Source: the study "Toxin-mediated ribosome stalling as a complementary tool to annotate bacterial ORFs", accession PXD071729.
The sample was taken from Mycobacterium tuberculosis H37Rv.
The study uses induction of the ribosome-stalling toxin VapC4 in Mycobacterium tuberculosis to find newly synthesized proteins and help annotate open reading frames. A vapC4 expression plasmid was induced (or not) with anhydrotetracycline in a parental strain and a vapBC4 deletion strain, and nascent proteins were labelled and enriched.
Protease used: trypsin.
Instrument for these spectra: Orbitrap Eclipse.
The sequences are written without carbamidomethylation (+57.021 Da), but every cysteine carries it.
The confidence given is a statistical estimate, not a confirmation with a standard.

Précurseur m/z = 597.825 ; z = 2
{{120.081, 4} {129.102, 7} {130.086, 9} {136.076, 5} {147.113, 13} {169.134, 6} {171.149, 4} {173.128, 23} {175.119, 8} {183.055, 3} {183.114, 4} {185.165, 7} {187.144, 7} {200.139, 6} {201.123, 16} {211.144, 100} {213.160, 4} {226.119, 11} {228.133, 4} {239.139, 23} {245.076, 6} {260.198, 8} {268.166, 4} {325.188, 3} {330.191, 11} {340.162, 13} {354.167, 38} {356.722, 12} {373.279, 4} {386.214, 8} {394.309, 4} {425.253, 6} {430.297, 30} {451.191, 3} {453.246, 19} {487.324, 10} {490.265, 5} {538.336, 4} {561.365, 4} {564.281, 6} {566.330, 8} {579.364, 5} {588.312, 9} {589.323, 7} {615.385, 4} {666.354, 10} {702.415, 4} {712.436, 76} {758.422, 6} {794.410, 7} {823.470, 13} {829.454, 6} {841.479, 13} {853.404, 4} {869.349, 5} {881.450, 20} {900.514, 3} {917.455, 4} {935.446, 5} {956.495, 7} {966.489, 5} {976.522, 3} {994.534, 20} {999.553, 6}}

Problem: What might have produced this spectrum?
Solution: TVLSQGSYLAR
ID confidence: firm
Lower-ranked matches: none in contention

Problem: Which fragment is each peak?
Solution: 136.076 is imm. Y, 173.128 is a2, 175.119 is y1, 183.114 is b2-H2O, 201.123 is b2, 589.323 is p-NH3++, 666.354 is y6, 794.410 is y7, 881.450 is y8, 976.522 is y9-H2O, 994.534 is y9

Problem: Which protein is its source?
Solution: Medium/long-chain-fatty-acid--[acyl-carrier-protein] ligase MbtM (mbtM, P9WQ41), residues 111 to 121.

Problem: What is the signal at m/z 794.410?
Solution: The peak at m/z 794.410 is y7: the last 7 residues (QGSYLAR), charge 1+.

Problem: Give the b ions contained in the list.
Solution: b2.

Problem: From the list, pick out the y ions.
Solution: y1, y6, y7, y8 and y9.